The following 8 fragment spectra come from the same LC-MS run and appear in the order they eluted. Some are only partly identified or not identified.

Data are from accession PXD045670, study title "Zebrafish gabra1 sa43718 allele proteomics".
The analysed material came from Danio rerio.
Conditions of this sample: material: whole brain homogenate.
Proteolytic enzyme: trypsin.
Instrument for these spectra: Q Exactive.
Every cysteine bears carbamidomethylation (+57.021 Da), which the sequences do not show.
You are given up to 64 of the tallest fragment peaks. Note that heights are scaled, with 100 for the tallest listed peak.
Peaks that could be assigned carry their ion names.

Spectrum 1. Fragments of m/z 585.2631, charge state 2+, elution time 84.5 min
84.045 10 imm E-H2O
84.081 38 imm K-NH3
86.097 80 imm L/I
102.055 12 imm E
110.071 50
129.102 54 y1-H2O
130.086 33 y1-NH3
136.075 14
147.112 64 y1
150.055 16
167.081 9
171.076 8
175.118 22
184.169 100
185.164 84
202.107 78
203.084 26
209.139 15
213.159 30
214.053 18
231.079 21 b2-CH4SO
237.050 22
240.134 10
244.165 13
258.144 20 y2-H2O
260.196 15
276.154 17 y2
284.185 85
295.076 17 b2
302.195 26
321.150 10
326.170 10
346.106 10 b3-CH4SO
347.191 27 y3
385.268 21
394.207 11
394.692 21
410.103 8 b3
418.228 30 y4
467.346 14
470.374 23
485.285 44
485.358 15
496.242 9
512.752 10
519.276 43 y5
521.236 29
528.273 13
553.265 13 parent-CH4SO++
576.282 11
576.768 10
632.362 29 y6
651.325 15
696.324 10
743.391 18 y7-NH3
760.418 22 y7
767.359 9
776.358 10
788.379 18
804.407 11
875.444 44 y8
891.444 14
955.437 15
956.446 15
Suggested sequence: M(ox)M(ox)DQLTAAEK, probability 99%
Formula: C46H80N12O19S2
Calculated monoisotopic mass: 1168.5104 Da
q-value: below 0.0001

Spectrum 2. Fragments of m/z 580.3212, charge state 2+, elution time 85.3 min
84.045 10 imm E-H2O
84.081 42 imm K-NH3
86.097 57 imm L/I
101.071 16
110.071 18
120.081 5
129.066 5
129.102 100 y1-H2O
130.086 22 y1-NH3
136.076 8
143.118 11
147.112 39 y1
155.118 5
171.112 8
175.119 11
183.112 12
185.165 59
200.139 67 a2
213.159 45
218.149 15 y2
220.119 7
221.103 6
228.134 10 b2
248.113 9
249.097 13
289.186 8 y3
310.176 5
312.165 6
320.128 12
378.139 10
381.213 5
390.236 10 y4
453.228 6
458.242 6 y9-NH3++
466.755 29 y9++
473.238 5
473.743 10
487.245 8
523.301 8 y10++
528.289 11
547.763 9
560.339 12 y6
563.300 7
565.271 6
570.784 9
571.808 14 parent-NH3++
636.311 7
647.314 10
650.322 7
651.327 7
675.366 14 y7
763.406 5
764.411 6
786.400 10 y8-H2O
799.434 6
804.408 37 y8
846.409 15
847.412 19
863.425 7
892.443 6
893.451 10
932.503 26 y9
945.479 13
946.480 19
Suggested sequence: NLKEDGITAAK, probability 99%
Formula: C49H86N14O18
Calculated monoisotopic mass: 1158.6245 Da
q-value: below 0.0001

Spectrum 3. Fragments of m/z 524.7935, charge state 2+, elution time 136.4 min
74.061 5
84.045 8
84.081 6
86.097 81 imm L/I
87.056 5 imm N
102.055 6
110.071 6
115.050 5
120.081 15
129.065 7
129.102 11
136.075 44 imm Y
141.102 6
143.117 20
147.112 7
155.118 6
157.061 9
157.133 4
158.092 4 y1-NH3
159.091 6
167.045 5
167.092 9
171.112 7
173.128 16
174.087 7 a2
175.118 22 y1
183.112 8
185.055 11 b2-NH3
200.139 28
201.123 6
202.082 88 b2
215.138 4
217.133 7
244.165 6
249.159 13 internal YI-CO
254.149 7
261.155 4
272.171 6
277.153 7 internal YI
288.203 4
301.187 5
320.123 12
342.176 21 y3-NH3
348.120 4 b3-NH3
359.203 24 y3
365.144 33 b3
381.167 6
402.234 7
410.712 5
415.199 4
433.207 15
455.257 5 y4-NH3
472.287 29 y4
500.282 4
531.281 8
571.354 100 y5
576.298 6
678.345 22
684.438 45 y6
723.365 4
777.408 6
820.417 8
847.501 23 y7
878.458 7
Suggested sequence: SNYIVLPSR, probability 99%
Formula: C47H77N13O14
Calculated monoisotopic mass: 1047.5713 Da
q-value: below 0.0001

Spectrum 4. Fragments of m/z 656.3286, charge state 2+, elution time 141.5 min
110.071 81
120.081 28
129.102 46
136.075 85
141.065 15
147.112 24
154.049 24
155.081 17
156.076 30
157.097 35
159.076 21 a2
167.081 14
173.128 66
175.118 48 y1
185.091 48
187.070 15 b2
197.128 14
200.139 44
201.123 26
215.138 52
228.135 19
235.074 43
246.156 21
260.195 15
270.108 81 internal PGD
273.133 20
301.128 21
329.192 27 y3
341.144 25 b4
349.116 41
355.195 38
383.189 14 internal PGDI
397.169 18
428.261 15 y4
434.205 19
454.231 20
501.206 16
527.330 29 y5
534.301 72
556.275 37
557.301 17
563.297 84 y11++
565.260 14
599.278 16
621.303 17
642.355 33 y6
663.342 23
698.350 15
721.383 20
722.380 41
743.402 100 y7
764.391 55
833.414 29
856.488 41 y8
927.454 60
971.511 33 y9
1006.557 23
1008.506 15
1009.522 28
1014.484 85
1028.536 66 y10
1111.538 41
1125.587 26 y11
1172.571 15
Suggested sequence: GEPGDITDVVGPR, probability 99%
Formula: C55H90N16O21
Calculated monoisotopic mass: 1310.6466 Da
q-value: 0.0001

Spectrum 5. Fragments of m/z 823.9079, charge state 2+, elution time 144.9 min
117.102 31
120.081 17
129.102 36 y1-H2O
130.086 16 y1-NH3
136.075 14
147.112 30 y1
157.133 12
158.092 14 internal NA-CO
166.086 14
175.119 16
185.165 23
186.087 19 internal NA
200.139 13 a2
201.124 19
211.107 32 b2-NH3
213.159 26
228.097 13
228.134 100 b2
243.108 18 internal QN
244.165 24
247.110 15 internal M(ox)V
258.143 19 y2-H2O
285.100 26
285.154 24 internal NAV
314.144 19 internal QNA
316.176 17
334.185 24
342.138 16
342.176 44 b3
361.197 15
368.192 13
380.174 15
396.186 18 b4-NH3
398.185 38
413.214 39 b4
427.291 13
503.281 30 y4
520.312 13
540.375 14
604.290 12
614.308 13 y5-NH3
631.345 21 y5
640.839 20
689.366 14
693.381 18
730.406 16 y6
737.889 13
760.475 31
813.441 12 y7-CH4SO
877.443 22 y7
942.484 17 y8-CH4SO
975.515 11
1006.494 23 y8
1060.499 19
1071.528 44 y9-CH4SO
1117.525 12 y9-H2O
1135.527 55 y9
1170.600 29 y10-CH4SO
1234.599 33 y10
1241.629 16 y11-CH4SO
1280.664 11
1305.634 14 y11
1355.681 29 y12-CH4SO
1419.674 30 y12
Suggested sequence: VQNAVEEM(ox)VQNLEK, probability 99%
Formula: C68H115N19O26S
Calculated monoisotopic mass: 1645.7981 Da
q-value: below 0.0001

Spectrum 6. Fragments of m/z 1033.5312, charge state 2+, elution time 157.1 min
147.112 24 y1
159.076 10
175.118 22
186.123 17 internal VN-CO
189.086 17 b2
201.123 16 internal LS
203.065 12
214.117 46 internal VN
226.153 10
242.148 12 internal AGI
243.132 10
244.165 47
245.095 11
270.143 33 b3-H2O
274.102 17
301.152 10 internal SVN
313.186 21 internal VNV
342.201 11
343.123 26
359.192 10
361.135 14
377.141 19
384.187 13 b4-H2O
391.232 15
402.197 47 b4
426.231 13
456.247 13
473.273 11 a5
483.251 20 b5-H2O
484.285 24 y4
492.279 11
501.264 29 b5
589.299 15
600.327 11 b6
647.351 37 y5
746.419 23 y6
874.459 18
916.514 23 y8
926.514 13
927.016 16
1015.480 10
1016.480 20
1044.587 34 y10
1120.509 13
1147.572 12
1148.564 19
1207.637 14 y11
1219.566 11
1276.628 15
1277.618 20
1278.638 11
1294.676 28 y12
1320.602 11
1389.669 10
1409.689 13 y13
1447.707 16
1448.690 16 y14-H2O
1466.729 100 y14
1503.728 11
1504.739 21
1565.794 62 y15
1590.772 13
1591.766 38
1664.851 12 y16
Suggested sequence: TSVNVVGDSYGAGIVYHLSK, probability 99%
Formula: C92H144N24O30
Calculated monoisotopic mass: 2065.0480 Da
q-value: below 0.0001
Further peaks fit a co-eluting peptide: SDASLSGGIENQEGNLTFPK [z=2] - b2 203.07, y2 244.17, b3 274.10, b4 361.14, y3 391.23, y4 492.28, y10 1147.57, y14 1503.73, y15 1590.77

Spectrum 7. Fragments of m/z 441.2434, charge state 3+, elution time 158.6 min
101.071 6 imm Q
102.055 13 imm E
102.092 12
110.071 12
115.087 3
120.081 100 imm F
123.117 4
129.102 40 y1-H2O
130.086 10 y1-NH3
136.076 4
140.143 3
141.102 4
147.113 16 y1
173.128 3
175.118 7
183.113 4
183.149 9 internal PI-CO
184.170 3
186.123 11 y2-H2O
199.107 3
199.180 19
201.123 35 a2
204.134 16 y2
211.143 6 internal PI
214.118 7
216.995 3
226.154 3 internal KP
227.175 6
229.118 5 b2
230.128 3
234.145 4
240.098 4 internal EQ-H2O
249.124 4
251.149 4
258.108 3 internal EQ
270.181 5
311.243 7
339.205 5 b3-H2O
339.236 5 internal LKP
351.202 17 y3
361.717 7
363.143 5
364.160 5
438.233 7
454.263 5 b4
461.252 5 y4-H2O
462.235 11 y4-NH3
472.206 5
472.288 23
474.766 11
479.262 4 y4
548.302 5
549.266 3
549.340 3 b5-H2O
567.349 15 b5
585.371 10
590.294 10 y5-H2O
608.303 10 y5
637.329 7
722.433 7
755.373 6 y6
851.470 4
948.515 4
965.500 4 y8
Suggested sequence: DLKPIFEQFGK, probability 65%; DLKPLFEQFGK, probability 30%
Mass alone cannot separate the I and L versions.

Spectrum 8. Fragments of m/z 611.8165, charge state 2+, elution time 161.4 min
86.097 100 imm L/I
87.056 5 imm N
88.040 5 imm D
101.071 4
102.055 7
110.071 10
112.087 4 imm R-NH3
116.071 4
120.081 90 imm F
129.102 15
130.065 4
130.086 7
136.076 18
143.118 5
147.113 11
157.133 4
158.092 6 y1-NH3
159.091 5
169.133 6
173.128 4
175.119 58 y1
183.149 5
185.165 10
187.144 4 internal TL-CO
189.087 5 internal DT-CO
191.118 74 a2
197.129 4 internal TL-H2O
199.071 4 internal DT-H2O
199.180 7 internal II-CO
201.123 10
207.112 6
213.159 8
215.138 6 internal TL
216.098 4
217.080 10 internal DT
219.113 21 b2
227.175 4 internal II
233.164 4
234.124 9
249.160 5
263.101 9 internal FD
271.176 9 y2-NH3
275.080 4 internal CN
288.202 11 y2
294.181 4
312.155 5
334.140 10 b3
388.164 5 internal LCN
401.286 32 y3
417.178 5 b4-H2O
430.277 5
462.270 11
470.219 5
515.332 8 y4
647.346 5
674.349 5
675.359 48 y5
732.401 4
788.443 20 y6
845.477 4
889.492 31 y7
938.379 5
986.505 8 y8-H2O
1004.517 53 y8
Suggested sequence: AFDTLCNIIR, probability 99%
Formula: C53H87N15O16S
Calculated monoisotopic mass: 1221.6176 Da
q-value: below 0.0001